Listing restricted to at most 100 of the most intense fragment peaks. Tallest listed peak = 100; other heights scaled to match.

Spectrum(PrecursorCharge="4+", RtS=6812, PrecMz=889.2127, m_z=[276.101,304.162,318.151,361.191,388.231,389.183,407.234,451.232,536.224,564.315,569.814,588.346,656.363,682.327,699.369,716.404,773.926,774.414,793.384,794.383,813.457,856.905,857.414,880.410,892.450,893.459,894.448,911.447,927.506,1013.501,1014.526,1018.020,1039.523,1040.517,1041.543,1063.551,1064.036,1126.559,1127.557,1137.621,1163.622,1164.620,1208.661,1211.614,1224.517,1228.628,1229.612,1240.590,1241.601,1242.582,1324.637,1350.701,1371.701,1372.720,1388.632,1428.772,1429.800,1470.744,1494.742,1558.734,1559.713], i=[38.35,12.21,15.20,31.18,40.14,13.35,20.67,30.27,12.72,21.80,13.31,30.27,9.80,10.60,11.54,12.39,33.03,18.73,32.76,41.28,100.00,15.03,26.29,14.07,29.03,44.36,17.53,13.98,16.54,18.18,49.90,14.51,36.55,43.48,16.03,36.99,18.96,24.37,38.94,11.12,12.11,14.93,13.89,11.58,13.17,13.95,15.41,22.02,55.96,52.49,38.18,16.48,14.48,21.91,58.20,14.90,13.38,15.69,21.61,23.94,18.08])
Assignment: LITKPQNLNDAYGPPSNFLEIDVSNPQTVGVGR [90%]
Mods: none; Calculated mass: 3552.8213 Da; Precursor mass error: +0.1 ppm; Explained intensity: 29%; Bonds covered: 12 of 32; Source protein: Sorting nexin-3 (Snx3, O70492); Position in protein: 11-43; Measured neutral mass: 3552.822 Da; Residues whose order the peaks leave open: L1-D10, P14-L19, E20-I21, D22-V23, T28-V29, G30-R33
Annotation: 388.231 = y4, 588.346 = y6, 716.404 = y7, 813.457 = y8, 407.234 = y8²⁺, 927.506 = y9, 1014.526 = y10, 1228.628 = y12, 1470.744 = y14, 1063.551 = y20²⁺, 1137.621 = b10, 1208.661 = b11, 1371.701 = b12, 1428.772 = b13, 1163.622 = b21²⁺, 699.369 = y7-NH3, 1211.614 = y12-NH3, 389.183 = int. AYGP

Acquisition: This one is from Mus musculus. The digestion used trypsin. MS/MS on Orbitrap Exploris 480, fragmentation by HCD.